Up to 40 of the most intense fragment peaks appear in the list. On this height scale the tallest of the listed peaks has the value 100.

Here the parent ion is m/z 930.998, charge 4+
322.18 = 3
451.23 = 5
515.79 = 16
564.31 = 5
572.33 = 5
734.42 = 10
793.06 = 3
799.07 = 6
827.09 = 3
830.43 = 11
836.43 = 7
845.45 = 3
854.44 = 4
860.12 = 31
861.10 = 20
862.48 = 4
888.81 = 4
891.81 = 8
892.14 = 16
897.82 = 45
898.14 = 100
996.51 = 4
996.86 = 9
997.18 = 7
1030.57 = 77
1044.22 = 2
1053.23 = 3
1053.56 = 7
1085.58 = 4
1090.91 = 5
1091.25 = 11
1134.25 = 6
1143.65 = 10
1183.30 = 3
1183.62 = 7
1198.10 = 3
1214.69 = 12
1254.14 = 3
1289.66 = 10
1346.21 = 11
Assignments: [(322.18, "y2"), (451.23, "y3"), (515.79, "y9²⁺"), (564.31, "y4"), (572.33, "y10²⁺"), (734.42, "y6"), (836.43, "b27³⁺"), (845.45, "y7-NH3"), (860.12, "b28³⁺"), (862.48, "y7"), (897.82, "b29³⁺"), (996.51, "b32³⁺"), (1030.57, "y9"), (1053.23, "b34³⁺"), (1053.56, "b34³⁺+i"), (1090.91, "b35³⁺"), (1091.25, "b35³⁺+i"), (1143.65, "y10"), (1214.69, "y11"), (1254.14, "b27²⁺"), (1289.66, "b28²⁺"), (1346.21, "b29²⁺")]
Peptide call: IRQTVNRGGGGFGGGPGPGGLQSGQTIALPAQGLIEFR
ID confidence: about even, 60%
Runners-up: n/a
Neutral mass: 3719.963 Da

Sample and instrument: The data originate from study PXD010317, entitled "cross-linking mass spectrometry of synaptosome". organism=Mus musculus. Recorded for this sample: run type: fraction series; strain: C57BL/6; material: hippocampus; extract: synaptosome fraction; treatment: DSSO cross-linking; fraction: SCX fraction 19. The protease used was trypsin. Instrument = LTQ Orbitrap Elite; fragmentation = CID.